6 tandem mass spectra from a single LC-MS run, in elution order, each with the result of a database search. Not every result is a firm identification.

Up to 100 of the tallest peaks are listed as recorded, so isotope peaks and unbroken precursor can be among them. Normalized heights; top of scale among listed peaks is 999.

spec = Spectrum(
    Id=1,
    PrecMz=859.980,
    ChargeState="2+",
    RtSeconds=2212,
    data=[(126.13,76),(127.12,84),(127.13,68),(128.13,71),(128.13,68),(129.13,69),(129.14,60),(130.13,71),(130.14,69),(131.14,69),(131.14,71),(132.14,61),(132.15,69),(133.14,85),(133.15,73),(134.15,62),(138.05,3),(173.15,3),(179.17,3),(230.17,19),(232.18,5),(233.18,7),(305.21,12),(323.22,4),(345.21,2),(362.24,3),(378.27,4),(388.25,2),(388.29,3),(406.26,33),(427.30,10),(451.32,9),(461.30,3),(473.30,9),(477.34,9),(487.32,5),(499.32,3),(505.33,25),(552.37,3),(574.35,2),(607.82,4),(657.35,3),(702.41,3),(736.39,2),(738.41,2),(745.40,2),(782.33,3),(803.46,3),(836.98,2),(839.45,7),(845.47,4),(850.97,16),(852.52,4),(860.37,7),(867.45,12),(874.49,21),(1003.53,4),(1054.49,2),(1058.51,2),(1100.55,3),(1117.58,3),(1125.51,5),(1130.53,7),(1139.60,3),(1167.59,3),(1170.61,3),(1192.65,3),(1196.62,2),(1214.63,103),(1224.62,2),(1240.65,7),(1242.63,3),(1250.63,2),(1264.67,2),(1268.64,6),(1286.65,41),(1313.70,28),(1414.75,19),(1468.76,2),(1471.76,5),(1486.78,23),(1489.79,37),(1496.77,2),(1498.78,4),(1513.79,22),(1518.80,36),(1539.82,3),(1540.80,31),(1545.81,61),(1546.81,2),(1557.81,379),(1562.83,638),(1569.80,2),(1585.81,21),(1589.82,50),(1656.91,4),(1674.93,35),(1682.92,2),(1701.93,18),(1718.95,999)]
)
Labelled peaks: tag reporter = 126.13, tag reporter = 127.12, tag reporter = 127.13, tag reporter = 128.13, tag reporter = 128.13, tag reporter = 129.13, tag reporter = 129.14, tag reporter = 130.13, tag reporter = 130.14, tag reporter = 131.14, tag reporter = 131.14, tag reporter = 132.14, tag reporter = 132.15, tag reporter = 133.14, tag reporter = 133.15, tag reporter = 134.15, cleaved tag = 305.21, a1 = 378.27, b1 = 406.26, y1 = 451.32, a2 = 477.34, b2-18 = 487.32, b2 = 505.33, y2 = 552.37, y8(2+) = 607.82, y9(2+) = 657.35, a5 = 839.45, precursor-18(2+) = 850.97, y5 = 852.52, b5 = 867.45, y6 = 1003.53, y7-17 = 1100.55, y7 = 1117.58, a8 = 1139.60, b8 = 1167.59, y8-18 = 1196.62, y8 = 1214.63, a9 = 1240.65, b9-18 = 1250.63, b9 = 1268.64, y9 = 1313.70, precursor = 1718.95
Candidate sequences: {"[+304.2071]-TVPNEATQTK[+304.2071] and a sodium ion in place of a proton (+21.982 Da), position not fixed by the fragments": 0.40, "other": 0.60}

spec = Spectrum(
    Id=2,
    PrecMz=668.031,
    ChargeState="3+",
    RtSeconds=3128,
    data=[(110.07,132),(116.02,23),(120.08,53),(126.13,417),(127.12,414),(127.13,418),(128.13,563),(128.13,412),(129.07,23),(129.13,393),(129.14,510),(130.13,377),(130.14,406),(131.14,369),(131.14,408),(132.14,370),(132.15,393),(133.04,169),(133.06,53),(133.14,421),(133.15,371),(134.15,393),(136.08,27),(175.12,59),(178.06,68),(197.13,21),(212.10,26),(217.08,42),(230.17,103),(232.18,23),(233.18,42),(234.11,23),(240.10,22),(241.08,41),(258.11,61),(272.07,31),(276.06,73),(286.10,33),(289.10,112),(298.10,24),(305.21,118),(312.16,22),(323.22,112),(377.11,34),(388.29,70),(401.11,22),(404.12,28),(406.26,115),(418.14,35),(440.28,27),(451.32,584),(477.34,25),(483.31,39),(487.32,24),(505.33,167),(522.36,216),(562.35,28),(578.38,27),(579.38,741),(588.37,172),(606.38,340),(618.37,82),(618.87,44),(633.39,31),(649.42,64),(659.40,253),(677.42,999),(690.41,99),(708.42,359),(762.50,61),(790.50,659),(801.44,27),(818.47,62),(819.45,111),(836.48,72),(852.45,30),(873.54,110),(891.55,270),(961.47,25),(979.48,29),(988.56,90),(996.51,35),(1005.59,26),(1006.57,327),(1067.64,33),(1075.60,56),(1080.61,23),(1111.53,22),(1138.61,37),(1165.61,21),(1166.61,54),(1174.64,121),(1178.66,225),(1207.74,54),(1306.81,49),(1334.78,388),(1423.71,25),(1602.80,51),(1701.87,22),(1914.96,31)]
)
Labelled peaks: tag reporter = 126.13, tag reporter = 127.12, tag reporter = 127.13, tag reporter = 128.13, tag reporter = 128.13, internal-GA = 129.07, tag reporter = 129.13, tag reporter = 129.14, tag reporter = 130.13, tag reporter = 130.14, tag reporter = 131.14, tag reporter = 131.14, tag reporter = 132.14, tag reporter = 132.15, Imm-C(cam) = 133.04, tag reporter = 133.14, tag reporter = 133.15, tag reporter = 134.15, internal-TD = 217.08, internal-QE-18 = 240.10, internal-QE = 258.11, internal-DC[+57.0215] = 276.06, internal-C[+57.0215]Q = 289.10, cleaved tag = 305.21, internal-TDC[+57.0215] = 377.11, internal-DC[+57.0215]Q = 404.12, b1 = 406.26, internal-C[+57.0215]QE = 418.14, y1 = 451.32, a2 = 477.34, b2-18 = 487.32, b2 = 505.33, y2 = 522.36, y3-17 = 562.35, a3 = 578.38, y3 = 579.38, b3-18 = 588.37, b3 = 606.38, a4 = 649.42, b4-18 = 659.40, b4 = 677.42, y4-18 = 690.41, y4 = 708.42, a5 = 762.50, b5 = 790.50, y5-18 = 818.47, y5-17 = 819.45, y5 = 836.48, b6-18 = 873.54, b6 = 891.55, y6-17 = 979.48, b7-18 = 988.56, y6 = 996.51, b7 = 1006.57, y7 = 1111.53, a8 = 1138.61, b8 = 1166.61, b10 = 1423.71
Candidate sequences: {"[+304.2071]-TVTALTDC[+57.0215]QEGAK[+304.2071]": 0.99}
Share of listed intensity explained: 85%
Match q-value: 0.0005
Protein's organism: Rattus norvegicus
Cleavage: one end was not made by the enzyme

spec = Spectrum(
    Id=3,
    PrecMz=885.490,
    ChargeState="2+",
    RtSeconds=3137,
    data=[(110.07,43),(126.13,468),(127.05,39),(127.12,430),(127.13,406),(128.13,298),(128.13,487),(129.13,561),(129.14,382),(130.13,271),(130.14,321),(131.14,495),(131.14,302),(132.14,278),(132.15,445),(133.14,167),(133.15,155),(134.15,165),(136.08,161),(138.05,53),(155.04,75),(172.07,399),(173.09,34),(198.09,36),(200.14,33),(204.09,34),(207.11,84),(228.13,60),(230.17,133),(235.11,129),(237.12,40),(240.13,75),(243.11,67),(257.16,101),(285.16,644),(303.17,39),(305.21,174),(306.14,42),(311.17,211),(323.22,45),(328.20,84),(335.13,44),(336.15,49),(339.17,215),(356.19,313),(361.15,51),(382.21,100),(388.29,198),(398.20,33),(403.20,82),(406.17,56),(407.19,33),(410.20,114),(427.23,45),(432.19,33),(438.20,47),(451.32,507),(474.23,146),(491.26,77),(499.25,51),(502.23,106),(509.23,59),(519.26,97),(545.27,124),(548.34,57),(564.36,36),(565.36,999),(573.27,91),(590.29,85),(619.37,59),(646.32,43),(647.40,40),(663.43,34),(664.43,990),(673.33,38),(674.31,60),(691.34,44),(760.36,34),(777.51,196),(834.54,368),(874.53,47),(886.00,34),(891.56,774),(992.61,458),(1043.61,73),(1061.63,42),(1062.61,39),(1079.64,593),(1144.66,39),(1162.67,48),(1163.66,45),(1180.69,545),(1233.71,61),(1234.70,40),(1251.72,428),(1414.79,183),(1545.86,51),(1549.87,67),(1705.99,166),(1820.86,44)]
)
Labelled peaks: tag reporter = 126.13, tag reporter = 127.12, tag reporter = 127.13, tag reporter = 128.13, tag reporter = 128.13, tag reporter = 129.13, tag reporter = 129.14, tag reporter = 130.13, tag reporter = 130.14, tag reporter = 131.14, tag reporter = 131.14, tag reporter = 132.14, tag reporter = 132.15, tag reporter = 133.14, tag reporter = 133.15, tag reporter = 134.15, Imm-Y = 136.08, b2-17 = 155.04, b2 = 172.07, internal-AT = 173.09, internal-NL-28 = 200.14, internal-AY-28 = 207.11, internal-NL = 228.13, internal-AY = 235.11, a3 = 257.16, b3 = 285.16, cleaved tag = 305.21, internal-AYA = 306.14, a4 = 328.20, internal-YAT = 336.15, b4-17 = 339.17, b4 = 356.19, internal-AYAT = 407.19, y1 = 451.32, a5 = 491.26, b5-17 = 502.23, b5 = 519.26, y2-17 = 548.34, y2 = 565.36, b6-17 = 573.27, b6 = 590.29, y3-17 = 647.40, y3 = 664.43, b7-18 = 673.33, b7-17 = 674.31, b7 = 691.34, b8-18 = 760.36, y4 = 777.51, y5 = 834.54, y6-17 = 874.53, y6 = 891.56, y7 = 992.61, y8-18 = 1061.63, y8-17 = 1062.61, y8 = 1079.64, y9-18 = 1162.67, y9-17 = 1163.66, y9 = 1180.69, y10-18 = 1233.71, y10 = 1251.72, y11 = 1414.79
Candidate sequences: {"GNLAYATSTGGIVNK[+304.2071]": 0.99}
Share of listed intensity explained: 85%
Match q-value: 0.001
Protein's organism: Rattus norvegicus

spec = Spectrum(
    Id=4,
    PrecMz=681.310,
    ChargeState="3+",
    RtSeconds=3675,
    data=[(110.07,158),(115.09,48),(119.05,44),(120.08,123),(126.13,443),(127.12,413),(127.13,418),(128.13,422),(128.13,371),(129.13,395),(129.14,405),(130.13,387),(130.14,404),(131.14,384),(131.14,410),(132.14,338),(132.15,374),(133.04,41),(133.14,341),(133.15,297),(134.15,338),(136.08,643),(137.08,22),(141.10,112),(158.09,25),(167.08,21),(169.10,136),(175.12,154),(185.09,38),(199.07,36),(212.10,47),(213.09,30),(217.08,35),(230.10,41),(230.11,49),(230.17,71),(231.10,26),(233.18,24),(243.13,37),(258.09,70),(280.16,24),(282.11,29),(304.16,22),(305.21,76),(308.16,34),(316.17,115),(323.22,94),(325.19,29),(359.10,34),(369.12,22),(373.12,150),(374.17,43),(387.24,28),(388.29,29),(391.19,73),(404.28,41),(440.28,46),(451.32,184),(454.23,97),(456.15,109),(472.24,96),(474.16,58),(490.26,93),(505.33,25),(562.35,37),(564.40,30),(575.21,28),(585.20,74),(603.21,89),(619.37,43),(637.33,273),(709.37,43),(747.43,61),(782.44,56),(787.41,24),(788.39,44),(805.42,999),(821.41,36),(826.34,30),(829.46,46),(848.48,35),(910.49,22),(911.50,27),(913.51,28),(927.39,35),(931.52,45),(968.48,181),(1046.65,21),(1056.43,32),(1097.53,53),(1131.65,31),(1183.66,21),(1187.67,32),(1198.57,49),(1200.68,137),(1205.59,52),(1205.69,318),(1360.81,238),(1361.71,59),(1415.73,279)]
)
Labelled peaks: Imm-F = 120.08, tag reporter = 126.13, tag reporter = 127.12, tag reporter = 127.13, tag reporter = 128.13, tag reporter = 128.13, tag reporter = 129.13, tag reporter = 129.14, tag reporter = 130.13, tag reporter = 130.14, tag reporter = 131.14, tag reporter = 131.14, tag reporter = 132.14, tag reporter = 132.15, Imm-C(cam) = 133.04, tag reporter = 133.14, tag reporter = 133.15, tag reporter = 134.15, Imm-Y = 136.08, Imm-Y+i = 137.08, internal-PA-28 = 141.10, y1-17 = 158.09, internal-PA = 169.10, y1 = 175.12, internal-DT-18 = 199.07, b2-18 = 212.10, b2-17 = 213.09, internal-DT = 217.08, internal-PC[+57.0215]-28 = 230.10, b2 = 230.11, internal-TE = 231.10, internal-LE = 243.13, internal-PC[+57.0215] = 258.09, y2 = 304.16, internal-PAF = 316.17, b3-18 = 325.19, internal-PC[+57.0215]D = 373.12, y3-17 = 374.17, y3 = 391.19, b4-18 = 454.23, b4 = 472.24, internal-PC[+57.0215]DT = 474.16, y4 = 490.26, internal-PC[+57.0215]DTE = 603.21, y5 = 637.33, y7-18 = 787.41, y7-17 = 788.39, y7 = 805.42, b7-18 = 826.34, b8-18 = 927.39, y8 = 968.48, b9-18 = 1056.43, y9 = 1097.53, y10 = 1198.57
Candidate sequences: {"QTLEPC[+57.0215]DTEYPAFVSER": 0.99}
Share of listed intensity explained: 78%
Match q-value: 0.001
Protein's organism: Rattus norvegicus

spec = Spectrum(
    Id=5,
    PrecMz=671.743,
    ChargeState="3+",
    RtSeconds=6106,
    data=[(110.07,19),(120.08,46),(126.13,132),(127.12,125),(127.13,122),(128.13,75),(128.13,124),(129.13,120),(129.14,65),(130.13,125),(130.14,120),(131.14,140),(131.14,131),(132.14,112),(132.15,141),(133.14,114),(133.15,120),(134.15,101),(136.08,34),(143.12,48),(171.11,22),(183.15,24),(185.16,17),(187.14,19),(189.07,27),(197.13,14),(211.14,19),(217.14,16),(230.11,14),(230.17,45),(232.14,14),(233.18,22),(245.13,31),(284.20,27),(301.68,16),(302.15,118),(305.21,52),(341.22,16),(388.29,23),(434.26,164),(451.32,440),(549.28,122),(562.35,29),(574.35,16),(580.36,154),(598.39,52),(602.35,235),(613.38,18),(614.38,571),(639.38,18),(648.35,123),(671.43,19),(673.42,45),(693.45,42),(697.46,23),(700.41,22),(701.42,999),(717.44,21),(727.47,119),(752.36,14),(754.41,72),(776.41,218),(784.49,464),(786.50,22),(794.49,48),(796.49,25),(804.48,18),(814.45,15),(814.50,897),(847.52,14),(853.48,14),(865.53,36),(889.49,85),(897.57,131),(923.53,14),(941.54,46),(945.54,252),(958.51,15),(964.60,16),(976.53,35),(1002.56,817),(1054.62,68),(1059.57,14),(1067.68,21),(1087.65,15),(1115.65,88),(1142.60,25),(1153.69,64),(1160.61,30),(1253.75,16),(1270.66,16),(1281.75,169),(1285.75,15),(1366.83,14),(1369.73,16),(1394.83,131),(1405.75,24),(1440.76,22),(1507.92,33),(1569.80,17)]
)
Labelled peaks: tag reporter = 126.13, tag reporter = 127.12, tag reporter = 127.13, tag reporter = 128.13, tag reporter = 128.13, tag reporter = 129.13, tag reporter = 129.14, tag reporter = 130.13, tag reporter = 130.14, tag reporter = 131.14, tag reporter = 131.14, tag reporter = 132.14, tag reporter = 132.15, tag reporter = 133.14, tag reporter = 133.15, tag reporter = 134.15, Imm-Y = 136.08, internal-AV-28 = 143.12, internal-AV = 171.11, internal-MG = 189.07, internal-LM-28 = 217.14, internal-LM = 245.13, internal-AVL = 284.20, internal-LMG = 302.15, cleaved tag = 305.21, internal-GILG = 341.22, b1 = 434.26, y1 = 451.32, a3 = 574.35, b3 = 602.35, y2 = 614.38, a4 = 673.42, b4 = 701.42, y3 = 727.47, y4 = 784.49, a5 = 786.50, b5-18 = 796.49, b5 = 814.50, y5 = 897.57, b6 = 945.54, b7 = 1002.56, y7 = 1067.68, a8 = 1087.65, b8 = 1115.65, b10 = 1285.75
Candidate sequences: {"[+304.2071]-EPAVLMGILGIYK[+304.2071] as its M+1 isotope": 0.99}
Share of listed intensity explained: 77%
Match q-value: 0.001
Protein's organism: Rattus norvegicus

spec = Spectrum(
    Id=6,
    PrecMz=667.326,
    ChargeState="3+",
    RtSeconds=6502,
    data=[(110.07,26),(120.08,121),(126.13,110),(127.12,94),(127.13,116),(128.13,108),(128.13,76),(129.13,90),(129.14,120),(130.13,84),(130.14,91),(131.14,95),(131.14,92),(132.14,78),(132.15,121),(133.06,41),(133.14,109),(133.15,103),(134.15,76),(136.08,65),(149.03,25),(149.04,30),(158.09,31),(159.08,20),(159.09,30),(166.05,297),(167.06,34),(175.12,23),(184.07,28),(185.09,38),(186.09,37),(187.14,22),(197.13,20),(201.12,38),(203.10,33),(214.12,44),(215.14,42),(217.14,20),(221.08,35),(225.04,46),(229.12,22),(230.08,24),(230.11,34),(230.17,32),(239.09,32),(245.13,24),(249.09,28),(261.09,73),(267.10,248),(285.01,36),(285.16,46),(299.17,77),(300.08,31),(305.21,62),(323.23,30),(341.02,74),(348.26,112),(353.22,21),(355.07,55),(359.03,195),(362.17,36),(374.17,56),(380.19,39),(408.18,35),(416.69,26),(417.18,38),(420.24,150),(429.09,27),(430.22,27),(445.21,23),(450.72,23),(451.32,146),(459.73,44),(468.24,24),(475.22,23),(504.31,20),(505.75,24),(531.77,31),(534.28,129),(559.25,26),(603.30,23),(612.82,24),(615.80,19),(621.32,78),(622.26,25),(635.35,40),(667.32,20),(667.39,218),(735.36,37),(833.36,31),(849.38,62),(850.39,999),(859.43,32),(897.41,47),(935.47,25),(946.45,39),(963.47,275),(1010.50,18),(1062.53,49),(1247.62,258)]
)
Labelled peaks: tag reporter = 126.13, tag reporter = 127.12, tag reporter = 127.13, tag reporter = 128.13, tag reporter = 128.13, tag reporter = 129.13, tag reporter = 129.14, tag reporter = 130.13, tag reporter = 130.14, tag reporter = 131.14, tag reporter = 131.14, tag reporter = 132.14, tag reporter = 132.15, tag reporter = 133.14, tag reporter = 133.15, tag reporter = 134.15, internal-NA-28 = 158.09, y1 = 166.05, y1+i = 167.06, internal-NA = 186.09, internal-LT-28 = 187.14, internal-LT-18 = 197.13, internal-DI-28 = 201.12, y2-64 = 203.10, internal-VN = 214.12, internal-LT = 215.14, internal-IM-28 = 217.14, internal-DI = 229.12, internal-ND = 230.08, internal-IM = 245.13, y2-18 = 249.09, internal-ME = 261.09, y2 = 267.10, internal-VNA = 285.16, internal-NAI = 299.17, cleaved tag = 305.21, y3-18 = 362.17, internal-IME = 374.17, y3 = 380.19, b1 = 420.24, internal-AIME = 445.21, internal-MELT = 475.22, b2 = 534.28, b3-18 = 603.30, b3 = 621.32, y5-18 = 622.26, precursor(3+) = 667.32, b4 = 735.36, b5-17 = 833.36, b5 = 850.39, a6 = 935.47, b6-17 = 946.45, b6 = 963.47, b7 = 1062.53, b9 = 1247.62
Candidate sequences: {"[+304.2071]-N[+0.9840]NSNDIVNAIMELTM[+15.9949]": 0.90, "[+304.2071]-NN[+0.9840]SNDIVNAIMELTM[+15.9949]": 0.05}
The doubt is over which residue is modified.
Share of listed intensity explained: 71%
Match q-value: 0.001

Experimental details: Biological source: Rattus norvegicus. Conditions of this sample: material: hippocampus; time: young adult (8 weeks old at start); tmt mix: ethanol gavage and water gavage rats; fraction: 24. The protease here was trypsin. Acquisition was done on Q Exactive HF.